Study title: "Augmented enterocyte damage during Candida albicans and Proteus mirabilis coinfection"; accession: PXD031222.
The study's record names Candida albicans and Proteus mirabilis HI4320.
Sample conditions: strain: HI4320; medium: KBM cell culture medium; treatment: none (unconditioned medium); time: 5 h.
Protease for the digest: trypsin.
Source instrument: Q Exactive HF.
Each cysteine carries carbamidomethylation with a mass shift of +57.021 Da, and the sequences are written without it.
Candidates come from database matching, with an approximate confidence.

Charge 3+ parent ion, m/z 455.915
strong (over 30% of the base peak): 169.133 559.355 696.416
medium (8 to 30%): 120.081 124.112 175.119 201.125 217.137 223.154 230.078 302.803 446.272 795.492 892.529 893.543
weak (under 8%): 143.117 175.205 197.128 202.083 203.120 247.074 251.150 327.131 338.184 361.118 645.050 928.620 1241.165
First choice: LMDNPVHLASLR
Estimated probability: 99%
Calculated mass: 1364.7235 Da; Backbone bonds with an ion: 6 of 11; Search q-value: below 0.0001; Protein match: Uridine phosphorylase (udp, B4EWC5); Protein positions: 35-46; Organism: Proteus mirabilis; Neutral mass: 1364.723 Da
Ion assignments:
175.119  y1
446.272  y4
559.355  y5
696.416  y6
795.492  y7
892.529  y8
217.137  a2
169.133  int. PV-CO
197.128  int. PV
201.125  int. SL
202.083  int. DN-CO
223.154  int. HL-CO
230.078  int. DN
247.074  int. MD
251.150  int. HL
327.131  int. DNP
361.118  int. MDN